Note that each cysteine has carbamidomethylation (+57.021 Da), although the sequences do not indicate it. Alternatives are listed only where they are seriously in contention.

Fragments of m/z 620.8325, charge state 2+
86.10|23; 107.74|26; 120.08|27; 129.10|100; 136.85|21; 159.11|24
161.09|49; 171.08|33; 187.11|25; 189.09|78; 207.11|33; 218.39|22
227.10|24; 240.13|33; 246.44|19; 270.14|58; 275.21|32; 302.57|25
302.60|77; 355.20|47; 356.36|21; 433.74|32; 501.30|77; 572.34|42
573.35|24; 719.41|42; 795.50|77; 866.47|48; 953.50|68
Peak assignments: y1-H2O (129.10) | b2 (189.09) | y4 (501.30) | y8 (953.50) | b3-H2O (270.14) | a2 (161.09) | y7 (866.47) | int PEK (355.20) | y6 (719.41) | y5 (572.34) | b2-H2O (171.08) | y2 (275.21) | y7 2+ (433.74) | imm. F (120.08) | int SV (187.11) | int SV-CO (159.11) | int PE (227.10)
Peptide matches: {"TSVSFFAPEKK": "99%"}
Mods: none
Theoretical neutral mass: 1239.6499 Da
Error: +0.4 ppm
Explained intensity: 67%
Source protein: Eukaryotic translation initiation factor 3 subunit B (PRT1, A0A1L9UT52)
Position in protein: 490-500
Organism: Aspergillus brasiliensis
Residues the ladder does not order: T1-S2, P8-E9

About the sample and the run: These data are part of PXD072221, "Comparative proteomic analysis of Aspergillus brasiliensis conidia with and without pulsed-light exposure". Taxon: Aspergillus brasiliensis CBS 101740. Sample conditions: strain: CBS 101740; material: conidia; treatment: untreated control; dose: 0 J/cm2. Proteins were proteolysed with trypsin. Spectra from Q Exactive HF.